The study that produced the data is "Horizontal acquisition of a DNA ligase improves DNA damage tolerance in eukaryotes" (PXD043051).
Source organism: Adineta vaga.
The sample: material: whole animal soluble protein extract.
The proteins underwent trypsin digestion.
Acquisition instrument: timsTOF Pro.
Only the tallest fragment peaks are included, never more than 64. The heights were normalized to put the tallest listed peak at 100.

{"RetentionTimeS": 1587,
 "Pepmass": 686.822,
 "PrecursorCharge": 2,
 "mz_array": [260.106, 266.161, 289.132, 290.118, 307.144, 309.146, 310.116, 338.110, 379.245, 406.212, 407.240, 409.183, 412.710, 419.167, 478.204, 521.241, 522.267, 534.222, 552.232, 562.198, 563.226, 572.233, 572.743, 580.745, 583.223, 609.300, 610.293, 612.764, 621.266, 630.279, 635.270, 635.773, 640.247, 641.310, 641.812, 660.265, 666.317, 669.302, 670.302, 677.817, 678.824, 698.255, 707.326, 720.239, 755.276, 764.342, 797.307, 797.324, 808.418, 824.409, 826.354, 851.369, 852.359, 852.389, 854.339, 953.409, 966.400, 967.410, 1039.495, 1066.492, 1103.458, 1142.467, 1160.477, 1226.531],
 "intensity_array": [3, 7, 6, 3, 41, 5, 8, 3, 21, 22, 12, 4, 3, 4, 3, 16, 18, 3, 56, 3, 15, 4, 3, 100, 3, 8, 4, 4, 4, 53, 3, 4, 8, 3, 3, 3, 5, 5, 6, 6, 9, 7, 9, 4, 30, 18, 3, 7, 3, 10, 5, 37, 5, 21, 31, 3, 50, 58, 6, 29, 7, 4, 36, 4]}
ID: IVGHDSGWDVC(+57.02)K - very strong, 99%
Modified residues: carbamidomethylation on C11; Calculated mass: 1371.6241 Da; Stretches of unproven order: none
Peaks accounted for: VC(+57.02) internal 260.11 | y2-H2O 289.13 | y2-NH3 290.12 | y2 307.14 | GHD internal 310.12 | a4 379.25 | y3 406.21 | b4 407.24 | VGHD internal 409.18 | y4 521.24 | b5 522.27 | y9++ 552.23 | y10-NH3++ 572.23 | y10++ 580.75 | b6 609.30 | y11-H2O++ 621.27 | y11++ 630.28 | b7 666.32 | parent-H2O++ 677.82 | y5 707.33 | y6 764.34 | a8 824.41 | y7 851.37 | b8 852.39 | y8 966.40 | y8 iso1 967.41 | b10 1066.49 | y9 1103.46 | y10-H2O 1142.47 | y10 1160.48 | b11 1226.53